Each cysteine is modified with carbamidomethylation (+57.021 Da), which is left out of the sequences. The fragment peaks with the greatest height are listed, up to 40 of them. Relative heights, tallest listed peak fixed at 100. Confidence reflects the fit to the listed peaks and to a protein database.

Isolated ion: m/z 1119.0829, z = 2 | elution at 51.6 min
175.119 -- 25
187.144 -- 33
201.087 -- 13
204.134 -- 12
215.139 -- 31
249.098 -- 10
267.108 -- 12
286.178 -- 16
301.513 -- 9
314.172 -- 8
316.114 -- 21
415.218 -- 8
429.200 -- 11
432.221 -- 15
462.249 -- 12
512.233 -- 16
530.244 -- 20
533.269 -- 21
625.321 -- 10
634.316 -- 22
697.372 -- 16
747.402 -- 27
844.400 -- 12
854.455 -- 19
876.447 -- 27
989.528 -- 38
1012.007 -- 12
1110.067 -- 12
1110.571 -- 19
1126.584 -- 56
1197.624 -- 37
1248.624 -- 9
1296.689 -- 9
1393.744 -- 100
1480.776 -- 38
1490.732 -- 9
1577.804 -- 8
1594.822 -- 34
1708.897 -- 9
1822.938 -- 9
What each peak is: 175.12 = y1 +R | 432.22 = y4 +GAE | 533.27 = y5 +T | 634.32 = y6 +T | 747.40 = y7 +L | 876.45 = y8 +E | 989.53 = y9 +L | 1126.58 = y10 +H | 1197.62 = y11 +A | 1296.69 = y12 +V | 1393.74 = y13 +P | 697.37 = y13^2 | 1480.78 = y14 +S | 1594.82 = y15 +N | 854.46 = y16^2 +L | 1822.94 = y17 +D | 1012.01 = y19^2 +AE | 215.14 = b2 +TL | 286.18 = b3 +A | 415.22 = b4 +E | 530.24 = b5 +D | 844.40 = b8 +LNS | 1248.62 = b12 | 1490.73 = b14 +LE | 1577.80 = y15-NH3 | 512.23 = b5-H2O | 625.32 = b6-H2O | 187.14 = a2 | 1110.07 = prec-H2O^2 | 1110.57 = prec-NH3^2 | 201.09 = int. AE | 314.17 = int. LAE | 316.11 = int. AED | 429.20 = int. LAED
First choice: TLAEDLNSPVAHLELTTGAER (0.99)
Elemental formula: C95H157N27O35 | Bond coverage: 17 of 20 | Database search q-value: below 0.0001 | Residues the ladder does not order: T1-L2, G18-E20

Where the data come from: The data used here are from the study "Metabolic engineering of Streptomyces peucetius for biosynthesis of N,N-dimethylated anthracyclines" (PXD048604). Species sampled: Streptomyces peucetius subsp. caesius. The industrial Streptomyces peucetius strain G001 was engineered with aclarubicin and rhodomycin pathway genes and a dnrS deletion to produce N,N-dimethylated anthracyclines. Label-free quantitative proteomics of the engineered strain MAG304, grown in E1 medium and harvested after 2, 3 or 4 days, was used to check whether the P450 DoxA is abundant enough. Digestion enzyme: trypsin. Note that the data were acquired on Q Exactive HF with HCD fragmentation.